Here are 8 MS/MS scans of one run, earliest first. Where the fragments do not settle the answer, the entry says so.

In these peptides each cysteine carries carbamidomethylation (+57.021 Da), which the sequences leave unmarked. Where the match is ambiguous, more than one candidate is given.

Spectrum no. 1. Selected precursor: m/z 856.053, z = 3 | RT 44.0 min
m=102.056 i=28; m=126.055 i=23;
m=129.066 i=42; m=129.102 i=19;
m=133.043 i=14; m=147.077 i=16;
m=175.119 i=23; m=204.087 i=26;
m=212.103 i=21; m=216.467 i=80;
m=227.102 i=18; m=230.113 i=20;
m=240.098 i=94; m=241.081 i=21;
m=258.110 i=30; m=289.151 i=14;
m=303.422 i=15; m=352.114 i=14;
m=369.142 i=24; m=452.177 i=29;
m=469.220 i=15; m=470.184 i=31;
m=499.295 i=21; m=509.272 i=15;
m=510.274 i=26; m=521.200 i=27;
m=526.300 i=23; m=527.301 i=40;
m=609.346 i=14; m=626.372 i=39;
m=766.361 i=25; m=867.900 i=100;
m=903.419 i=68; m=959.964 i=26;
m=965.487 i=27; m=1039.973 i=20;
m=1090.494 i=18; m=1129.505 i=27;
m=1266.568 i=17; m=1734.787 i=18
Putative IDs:
  EQETCLAPELEHGN[HexNAc]YSTTQR, probability 25%
  EQETCLAPELEHGNYS[HexNAc]TTQR, probability 5%
Same sequence; the site is what is uncertain.
Assignments for the first candidate:
mz,ion
102.056,a1
133.043,Imm-C(cam)
175.119,y1
227.102,internal PE
230.113,a2
240.098,b2-H2O
241.081,b2-NH3
258.110,b2
369.142,b3-H2O
470.184,b4-H2O
867.900,y13²⁺
903.419,y14²⁺
959.964,y15²⁺
1039.973,y16²⁺
1090.494,y17²⁺
1129.505,y8
1266.568,y9
1734.787,y13

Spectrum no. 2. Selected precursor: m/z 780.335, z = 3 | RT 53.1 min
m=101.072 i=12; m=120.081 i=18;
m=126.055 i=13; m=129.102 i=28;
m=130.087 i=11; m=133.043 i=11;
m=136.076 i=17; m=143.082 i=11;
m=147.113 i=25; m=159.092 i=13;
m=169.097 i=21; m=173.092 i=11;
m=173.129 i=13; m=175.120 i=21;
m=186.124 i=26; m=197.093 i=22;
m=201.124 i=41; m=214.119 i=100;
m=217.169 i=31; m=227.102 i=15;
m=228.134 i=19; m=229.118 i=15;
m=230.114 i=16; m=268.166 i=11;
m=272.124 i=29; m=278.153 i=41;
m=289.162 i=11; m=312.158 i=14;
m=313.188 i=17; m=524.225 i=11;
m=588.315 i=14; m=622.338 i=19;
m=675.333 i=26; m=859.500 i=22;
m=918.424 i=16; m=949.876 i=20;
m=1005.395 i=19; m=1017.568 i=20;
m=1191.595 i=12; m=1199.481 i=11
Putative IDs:
  VNVQFNN[Deamidated]GEHGFNNQDMDMK, probability 75%
  VNVQFN[Deamidated]NGEHGFNNQDMDMK, probability 15%
Same sequence; the site is what is uncertain.
Assignments for the first candidate:
mz,ion
101.072,Imm-Q
120.081,Imm-F
129.102,y1-H2O
130.087,y1-NH3
147.113,y1
186.124,a2
197.093,y3²⁺
214.119,b2
228.134,internal VQ
278.153,y2
313.188,b3
524.225,y4
588.315,b5
949.876,y16²⁺
1005.395,y17-NH3²⁺
1199.481,y10

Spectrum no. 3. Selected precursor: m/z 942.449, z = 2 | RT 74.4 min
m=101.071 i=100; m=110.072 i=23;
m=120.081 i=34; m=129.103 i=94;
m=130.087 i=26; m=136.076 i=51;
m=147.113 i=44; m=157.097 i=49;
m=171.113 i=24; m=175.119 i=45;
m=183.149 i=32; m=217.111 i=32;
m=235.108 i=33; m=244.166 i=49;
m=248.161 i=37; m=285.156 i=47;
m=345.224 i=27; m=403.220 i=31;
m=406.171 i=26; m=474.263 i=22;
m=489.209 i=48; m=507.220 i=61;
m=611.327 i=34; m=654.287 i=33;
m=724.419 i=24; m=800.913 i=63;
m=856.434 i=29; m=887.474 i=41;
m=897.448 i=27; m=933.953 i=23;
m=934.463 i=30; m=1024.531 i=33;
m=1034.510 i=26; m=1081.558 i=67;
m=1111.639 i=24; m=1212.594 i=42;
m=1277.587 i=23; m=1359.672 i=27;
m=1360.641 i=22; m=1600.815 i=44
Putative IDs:
  ENPT[Dehydrated]TFMGHYLHEVAR, probability 50%
  E[Dehydrated]NPTTFMGHYLHEVAR, probability 30%
  ENPTT[Dehydrated]FMGHYLHEVAR, probability 5%
Same sequence; the site is what is uncertain.
Assignments for the first candidate:
mz,ion
110.072,Imm-H
120.081,Imm-F
136.076,Imm-Y
175.119,y1
345.224,y3
406.171,b4-H2O
474.263,y4
507.220,b5-H2O
611.327,y5
654.287,b6-H2O
724.419,y6
887.474,y7
1024.531,y8
1081.558,y9
1212.594,y10
1359.672,y11

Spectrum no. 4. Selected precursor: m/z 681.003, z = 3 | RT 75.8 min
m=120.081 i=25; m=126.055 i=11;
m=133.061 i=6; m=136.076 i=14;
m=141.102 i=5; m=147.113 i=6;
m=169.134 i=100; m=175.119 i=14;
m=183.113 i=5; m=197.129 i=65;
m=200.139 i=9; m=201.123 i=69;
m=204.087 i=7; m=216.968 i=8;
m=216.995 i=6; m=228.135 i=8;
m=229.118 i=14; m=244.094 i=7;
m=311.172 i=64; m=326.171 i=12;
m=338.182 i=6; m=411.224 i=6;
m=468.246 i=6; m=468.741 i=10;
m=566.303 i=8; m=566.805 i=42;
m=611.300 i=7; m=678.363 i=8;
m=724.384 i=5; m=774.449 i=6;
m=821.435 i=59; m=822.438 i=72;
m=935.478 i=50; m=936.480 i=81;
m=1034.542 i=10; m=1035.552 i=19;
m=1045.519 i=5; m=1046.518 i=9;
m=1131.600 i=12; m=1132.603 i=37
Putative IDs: no confident match

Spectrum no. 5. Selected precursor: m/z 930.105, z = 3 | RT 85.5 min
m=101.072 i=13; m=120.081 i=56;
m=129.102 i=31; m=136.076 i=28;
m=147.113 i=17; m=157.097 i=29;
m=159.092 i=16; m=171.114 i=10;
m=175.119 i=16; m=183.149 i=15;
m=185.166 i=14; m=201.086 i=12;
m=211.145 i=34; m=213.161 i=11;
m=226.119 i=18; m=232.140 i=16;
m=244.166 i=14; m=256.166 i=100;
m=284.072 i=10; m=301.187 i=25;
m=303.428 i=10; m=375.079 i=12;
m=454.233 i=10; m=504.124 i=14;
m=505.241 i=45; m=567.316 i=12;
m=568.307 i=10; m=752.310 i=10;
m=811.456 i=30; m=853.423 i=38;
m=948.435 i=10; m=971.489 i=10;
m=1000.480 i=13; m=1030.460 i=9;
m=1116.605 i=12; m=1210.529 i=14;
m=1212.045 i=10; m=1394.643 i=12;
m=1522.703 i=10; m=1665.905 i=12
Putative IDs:
  GVVIPTYYGNSN[Deamidated]GAPCHFPFTFEGR, probability 75%
  GVVIPTYYGN[Deamidated]SNGAPCHFPFTFEGR, probability 10%
Same sequence; the site is what is uncertain.
Assignments for the first candidate:
mz,ion
120.081,Imm-F
129.102,a2
136.076,Imm-Y
157.097,b2
175.119,y1
183.149,internal IP-CO
185.166,internal VI-CO
211.145,internal IP
213.161,internal VI
226.119,internal GAP
232.140,y2
256.166,b3
853.423,y7
1000.480,y8
1210.529,y21²⁺
1394.643,b14
1522.703,y13

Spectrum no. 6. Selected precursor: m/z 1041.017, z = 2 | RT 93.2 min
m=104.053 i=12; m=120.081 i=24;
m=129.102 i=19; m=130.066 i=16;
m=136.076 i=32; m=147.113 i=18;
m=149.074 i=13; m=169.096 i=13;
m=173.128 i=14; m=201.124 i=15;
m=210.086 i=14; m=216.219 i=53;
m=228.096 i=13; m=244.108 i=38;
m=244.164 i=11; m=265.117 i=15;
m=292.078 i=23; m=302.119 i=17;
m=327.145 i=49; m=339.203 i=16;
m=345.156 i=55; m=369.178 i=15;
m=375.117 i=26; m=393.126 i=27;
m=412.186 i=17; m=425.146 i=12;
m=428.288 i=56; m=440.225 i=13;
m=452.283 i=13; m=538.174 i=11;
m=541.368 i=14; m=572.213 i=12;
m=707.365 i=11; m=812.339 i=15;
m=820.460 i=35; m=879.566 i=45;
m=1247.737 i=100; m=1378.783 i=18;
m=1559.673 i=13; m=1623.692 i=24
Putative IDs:
  MCTYFMPAAEPLQLPAIK, probability 90%
Assignments:
mz,ion
104.053,Imm-M
120.081,Imm-F
129.102,y1-H2O
136.076,Imm-Y
147.113,y1
169.096,internal PA
265.117,internal TY
292.078,b2
339.203,internal PLQ
369.178,internal PAAE
375.117,b3-H2O
393.126,b3
412.186,internal TYF
425.146,internal CTY
428.288,y4
452.283,internal PLQL
538.174,b4-H2O
541.368,y5
879.566,y8
1247.737,y12
1378.783,y13

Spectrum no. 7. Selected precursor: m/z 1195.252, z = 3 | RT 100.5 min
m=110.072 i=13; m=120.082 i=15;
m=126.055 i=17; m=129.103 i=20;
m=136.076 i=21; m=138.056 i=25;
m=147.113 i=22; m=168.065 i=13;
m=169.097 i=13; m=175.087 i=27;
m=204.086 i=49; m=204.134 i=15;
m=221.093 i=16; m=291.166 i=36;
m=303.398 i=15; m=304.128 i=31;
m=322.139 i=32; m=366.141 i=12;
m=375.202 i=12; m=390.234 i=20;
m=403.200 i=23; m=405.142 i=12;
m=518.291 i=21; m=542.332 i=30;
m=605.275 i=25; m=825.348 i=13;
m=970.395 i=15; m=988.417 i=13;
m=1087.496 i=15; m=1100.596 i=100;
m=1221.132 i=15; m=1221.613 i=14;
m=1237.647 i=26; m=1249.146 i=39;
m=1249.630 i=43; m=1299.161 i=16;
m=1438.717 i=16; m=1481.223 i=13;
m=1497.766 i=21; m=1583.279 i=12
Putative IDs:
  YGTVW[Oxidation]SDYVGGTQGDLEEIFLHPGESVIQVSGK, probability 40%
Assignments:
mz,ion
110.072,Imm-H
120.082,Imm-F
129.103,y1-H2O
136.076,Imm-Y
147.113,y1
204.134,y2
221.093,b2
291.166,y3
304.128,b3-H2O
322.139,b3
390.234,y4
403.200,b4-H2O
405.142,internal W[Oxidation]SD
518.291,y5
605.275,b5-H2O
825.348,b7
970.395,b8-H2O
988.417,b8
1100.596,y11
1237.647,y12
1249.146,y24²⁺
1481.223,y28²⁺

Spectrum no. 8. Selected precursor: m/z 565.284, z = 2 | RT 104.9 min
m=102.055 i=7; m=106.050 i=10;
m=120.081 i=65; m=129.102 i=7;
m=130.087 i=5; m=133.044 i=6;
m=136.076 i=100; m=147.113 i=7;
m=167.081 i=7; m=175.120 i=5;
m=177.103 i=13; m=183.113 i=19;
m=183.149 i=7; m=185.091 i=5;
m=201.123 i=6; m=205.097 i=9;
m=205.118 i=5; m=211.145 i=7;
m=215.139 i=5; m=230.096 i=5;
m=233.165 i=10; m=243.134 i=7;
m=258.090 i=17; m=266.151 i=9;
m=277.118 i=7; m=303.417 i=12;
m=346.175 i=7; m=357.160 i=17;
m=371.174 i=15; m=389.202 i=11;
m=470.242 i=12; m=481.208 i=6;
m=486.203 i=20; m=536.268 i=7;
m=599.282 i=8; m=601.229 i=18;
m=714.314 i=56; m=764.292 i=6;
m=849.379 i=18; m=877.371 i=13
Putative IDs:
  GFFELFPSVS, probability 85%
Assignments:
mz,ion
102.055,Imm-E
106.050,y1
120.081,Imm-F
177.103,a2
205.097,b2
205.118,y2
389.202,y4
481.208,b4
536.268,y5

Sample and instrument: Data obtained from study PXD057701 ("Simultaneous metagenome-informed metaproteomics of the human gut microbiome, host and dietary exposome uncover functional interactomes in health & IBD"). The study covers Homo sapiens and Mus musculus. Stool lysed in 5% SDS, S-trap tryptic digestion, Oasis HLB cleanup; nanoUPLC HSS T3 C18, 155 min gradient; Q Exactive HF-X data-dependent Top10 label-free acquisition. Protease for the digest: trypsin. Fragmented using HCD.